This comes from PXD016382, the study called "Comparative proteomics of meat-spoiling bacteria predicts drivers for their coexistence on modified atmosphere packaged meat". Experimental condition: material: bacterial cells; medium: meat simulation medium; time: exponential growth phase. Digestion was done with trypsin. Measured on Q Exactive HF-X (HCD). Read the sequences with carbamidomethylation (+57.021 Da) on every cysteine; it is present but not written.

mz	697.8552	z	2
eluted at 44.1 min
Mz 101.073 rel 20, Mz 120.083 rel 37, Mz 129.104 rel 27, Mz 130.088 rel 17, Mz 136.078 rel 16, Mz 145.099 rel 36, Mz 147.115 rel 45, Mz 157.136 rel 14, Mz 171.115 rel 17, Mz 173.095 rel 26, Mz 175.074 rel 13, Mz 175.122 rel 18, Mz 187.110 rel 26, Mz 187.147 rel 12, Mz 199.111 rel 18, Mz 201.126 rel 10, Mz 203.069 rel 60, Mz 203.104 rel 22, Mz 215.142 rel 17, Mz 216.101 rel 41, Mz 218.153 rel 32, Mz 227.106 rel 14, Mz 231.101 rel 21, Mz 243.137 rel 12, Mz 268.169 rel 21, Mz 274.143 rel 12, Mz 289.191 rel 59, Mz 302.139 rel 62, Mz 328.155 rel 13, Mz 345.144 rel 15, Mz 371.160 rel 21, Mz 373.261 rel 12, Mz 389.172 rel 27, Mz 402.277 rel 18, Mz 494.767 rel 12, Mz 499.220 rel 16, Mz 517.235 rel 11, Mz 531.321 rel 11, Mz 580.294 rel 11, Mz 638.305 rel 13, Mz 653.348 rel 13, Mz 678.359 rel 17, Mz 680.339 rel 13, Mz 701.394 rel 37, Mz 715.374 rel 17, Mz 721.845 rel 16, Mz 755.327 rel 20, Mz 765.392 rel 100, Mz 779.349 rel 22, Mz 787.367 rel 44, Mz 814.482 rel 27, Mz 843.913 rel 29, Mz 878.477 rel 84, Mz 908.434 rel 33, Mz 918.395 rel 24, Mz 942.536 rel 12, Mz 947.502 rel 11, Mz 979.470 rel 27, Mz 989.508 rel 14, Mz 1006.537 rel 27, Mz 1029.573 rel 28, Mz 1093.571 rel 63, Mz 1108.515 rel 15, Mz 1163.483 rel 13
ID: SDVSQLSM[Oxidation]EIAAK
Confidence: 0.99
Modifications: oxidation on M8
Formula: C57H99N15O23S
Monoisotopic mass: 1393.6759 Da
Cleavages seen: 11 of 12
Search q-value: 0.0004
Taxon: Carnobacterium divergens
Measured neutral mass: 1393.696 Da
Residues the ladder does not order: S1-D2
Peaks accounted for: 101.073 immonium Q, 129.104 y1-H2O+, 130.088 y1-NH3+, 147.115 y1+, 175.074 a2+, 187.110 VS internal, 201.126 y2-NH3+, 203.069 b2+, 215.142 EI-CO internal, 216.101 SQ internal, 218.153 y2+, 243.137 EI internal, 274.143 a3+, 289.191 y3+, 302.139 b3+, 371.160 b4-H2O+, 389.172 b4+, 402.277 y4+, 494.767 y9-H2O++, 499.220 b5-H2O+, 517.235 b5+, 531.321 y5+, 678.359 y6+, 701.394 y7-CH4SO+, 765.392 y7+, 814.482 y8-CH4SO+, 878.477 y8+, 942.536 y9-CH4SO+, 989.508 y9-NH3+, 1006.537 y9+, 1029.573 y10-CH4SO+, 1093.571 y10+